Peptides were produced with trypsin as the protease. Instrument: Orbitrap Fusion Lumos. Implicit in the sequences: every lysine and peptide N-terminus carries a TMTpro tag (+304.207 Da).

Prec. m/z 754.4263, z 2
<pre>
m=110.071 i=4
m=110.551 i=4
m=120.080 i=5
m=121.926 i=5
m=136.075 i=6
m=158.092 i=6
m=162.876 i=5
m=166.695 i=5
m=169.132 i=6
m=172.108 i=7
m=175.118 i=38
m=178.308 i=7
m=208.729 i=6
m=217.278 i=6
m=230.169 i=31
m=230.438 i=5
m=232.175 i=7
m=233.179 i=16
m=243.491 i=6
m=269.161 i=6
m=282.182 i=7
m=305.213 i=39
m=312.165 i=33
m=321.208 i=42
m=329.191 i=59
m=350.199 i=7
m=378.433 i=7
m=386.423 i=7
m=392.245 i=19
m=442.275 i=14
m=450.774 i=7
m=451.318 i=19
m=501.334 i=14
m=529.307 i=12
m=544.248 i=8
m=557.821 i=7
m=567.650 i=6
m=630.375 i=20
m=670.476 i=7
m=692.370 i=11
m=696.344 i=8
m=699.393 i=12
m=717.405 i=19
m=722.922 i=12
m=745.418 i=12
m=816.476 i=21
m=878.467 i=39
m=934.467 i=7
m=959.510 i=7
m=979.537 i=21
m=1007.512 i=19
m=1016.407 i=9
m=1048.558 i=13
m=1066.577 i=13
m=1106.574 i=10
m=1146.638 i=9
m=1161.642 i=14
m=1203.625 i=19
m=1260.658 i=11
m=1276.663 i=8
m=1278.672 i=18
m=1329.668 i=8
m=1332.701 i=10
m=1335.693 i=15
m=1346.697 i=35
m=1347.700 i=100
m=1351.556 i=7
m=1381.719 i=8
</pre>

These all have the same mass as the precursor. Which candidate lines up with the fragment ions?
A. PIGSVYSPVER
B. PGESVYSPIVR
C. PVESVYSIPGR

C, peptide PVESVYSIPGR. Matched b and y fragment ions: 2 for A, 2 for B and 14 for C.

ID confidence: confident, 99%
Interpreted peaks: Y immonium at 136.075 | y1-NH3 at 158.092 | y1 at 175.118 | whole tag at 305.213 | y3-NH3 at 312.165 | y3 at 329.191 | y4 at 442.275 | b2 at 501.334 | y5 at 529.307 | b3 at 630.375 | y6 at 692.370 | b4-H2O at 699.393 | b4 at 717.405 | precursor-H2O^2 at 745.418 | b5 at 816.476 | y8 at 878.467 | b6 at 979.537 | y9 at 1007.512 | b7-H2O at 1048.558 | b7 at 1066.577 | y10 at 1106.574 | b8-H2O at 1161.642